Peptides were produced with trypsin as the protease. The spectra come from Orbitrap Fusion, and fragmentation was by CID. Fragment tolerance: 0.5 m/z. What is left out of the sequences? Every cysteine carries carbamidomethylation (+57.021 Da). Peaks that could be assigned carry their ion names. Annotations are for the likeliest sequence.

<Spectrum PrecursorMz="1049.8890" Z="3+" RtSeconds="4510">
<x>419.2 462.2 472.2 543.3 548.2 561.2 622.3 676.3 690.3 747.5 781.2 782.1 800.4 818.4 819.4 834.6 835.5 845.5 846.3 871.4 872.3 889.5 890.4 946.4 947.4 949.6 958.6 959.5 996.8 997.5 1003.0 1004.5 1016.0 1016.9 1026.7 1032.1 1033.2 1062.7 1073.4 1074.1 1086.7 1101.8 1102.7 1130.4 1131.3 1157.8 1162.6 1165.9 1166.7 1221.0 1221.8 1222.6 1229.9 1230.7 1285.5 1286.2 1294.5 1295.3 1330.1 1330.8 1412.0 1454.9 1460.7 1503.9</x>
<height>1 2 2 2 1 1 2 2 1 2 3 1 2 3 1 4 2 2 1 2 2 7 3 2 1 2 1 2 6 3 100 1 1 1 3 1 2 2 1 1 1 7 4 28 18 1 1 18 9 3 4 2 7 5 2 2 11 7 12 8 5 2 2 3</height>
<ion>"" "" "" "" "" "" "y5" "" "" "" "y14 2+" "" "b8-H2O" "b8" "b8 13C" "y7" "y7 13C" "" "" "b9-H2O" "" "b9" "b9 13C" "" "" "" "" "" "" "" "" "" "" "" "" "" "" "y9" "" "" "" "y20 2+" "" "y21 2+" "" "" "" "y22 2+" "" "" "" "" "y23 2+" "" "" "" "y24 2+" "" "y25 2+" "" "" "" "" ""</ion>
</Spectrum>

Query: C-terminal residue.
It is lysine (K).

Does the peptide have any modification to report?
No, nothing to report.

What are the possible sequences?
AAPSYAEQAGGNDLLETGIKVIDLVCPFAK
Confidence in the match: firm, 99%
Could also be: none

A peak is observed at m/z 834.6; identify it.
The ion y7 accounts for m/z 834.6: the last 7 residues (LVCPFAK), charge 1+.

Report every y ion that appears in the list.
y5, y7, y9, y14, y20, y21, y22, y23, y24 and y25.

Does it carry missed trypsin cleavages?
Cleavage did not occur after K20; the total is 1.